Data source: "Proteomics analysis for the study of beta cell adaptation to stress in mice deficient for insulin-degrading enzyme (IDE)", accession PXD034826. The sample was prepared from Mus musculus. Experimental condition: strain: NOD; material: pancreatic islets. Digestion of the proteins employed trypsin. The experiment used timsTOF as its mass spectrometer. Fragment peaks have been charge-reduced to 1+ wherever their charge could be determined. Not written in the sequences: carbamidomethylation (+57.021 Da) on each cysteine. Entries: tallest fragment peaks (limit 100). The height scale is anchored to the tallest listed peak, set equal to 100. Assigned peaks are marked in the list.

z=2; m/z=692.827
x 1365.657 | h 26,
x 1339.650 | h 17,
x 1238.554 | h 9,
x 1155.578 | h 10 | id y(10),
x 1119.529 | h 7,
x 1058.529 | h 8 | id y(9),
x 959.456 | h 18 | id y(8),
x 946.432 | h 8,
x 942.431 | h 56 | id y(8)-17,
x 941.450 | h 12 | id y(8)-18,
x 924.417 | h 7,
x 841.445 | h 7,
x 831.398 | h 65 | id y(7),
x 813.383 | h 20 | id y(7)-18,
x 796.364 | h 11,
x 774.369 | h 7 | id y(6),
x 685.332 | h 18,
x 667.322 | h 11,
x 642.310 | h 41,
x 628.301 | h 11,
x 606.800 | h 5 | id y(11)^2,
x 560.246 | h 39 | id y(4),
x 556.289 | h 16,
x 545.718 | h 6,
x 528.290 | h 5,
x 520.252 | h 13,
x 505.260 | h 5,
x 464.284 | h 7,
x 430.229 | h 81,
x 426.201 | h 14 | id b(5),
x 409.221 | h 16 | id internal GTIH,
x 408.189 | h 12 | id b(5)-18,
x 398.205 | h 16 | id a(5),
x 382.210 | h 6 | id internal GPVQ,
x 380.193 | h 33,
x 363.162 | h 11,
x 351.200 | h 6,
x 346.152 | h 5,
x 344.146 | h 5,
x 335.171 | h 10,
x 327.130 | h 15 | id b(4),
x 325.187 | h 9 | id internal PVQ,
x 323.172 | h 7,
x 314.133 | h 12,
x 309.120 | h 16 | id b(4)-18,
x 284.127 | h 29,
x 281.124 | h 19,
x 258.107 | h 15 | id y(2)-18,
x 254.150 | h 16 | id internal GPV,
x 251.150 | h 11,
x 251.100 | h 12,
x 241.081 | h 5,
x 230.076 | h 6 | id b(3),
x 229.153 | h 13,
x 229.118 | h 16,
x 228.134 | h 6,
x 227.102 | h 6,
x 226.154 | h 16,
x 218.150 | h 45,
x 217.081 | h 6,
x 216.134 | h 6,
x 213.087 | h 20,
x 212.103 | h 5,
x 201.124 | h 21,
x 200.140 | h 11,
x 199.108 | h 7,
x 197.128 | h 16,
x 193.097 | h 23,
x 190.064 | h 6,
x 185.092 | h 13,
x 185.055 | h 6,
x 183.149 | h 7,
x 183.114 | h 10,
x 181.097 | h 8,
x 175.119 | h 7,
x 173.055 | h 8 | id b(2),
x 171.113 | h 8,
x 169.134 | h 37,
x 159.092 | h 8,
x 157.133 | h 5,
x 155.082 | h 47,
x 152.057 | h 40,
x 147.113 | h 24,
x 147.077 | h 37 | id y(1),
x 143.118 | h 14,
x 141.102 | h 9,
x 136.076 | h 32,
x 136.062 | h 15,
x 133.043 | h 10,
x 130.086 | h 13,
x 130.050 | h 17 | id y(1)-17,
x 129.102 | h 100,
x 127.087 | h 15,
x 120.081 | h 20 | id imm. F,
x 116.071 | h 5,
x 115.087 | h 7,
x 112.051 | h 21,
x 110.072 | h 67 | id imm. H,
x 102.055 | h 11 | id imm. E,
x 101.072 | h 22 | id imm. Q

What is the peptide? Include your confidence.
GDGPVQGTIHFEQ, probability 99%

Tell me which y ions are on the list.
y1, y4, y6, y7, y8, y9, y10 and y11.

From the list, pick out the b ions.
b2, b3, b4 and b5.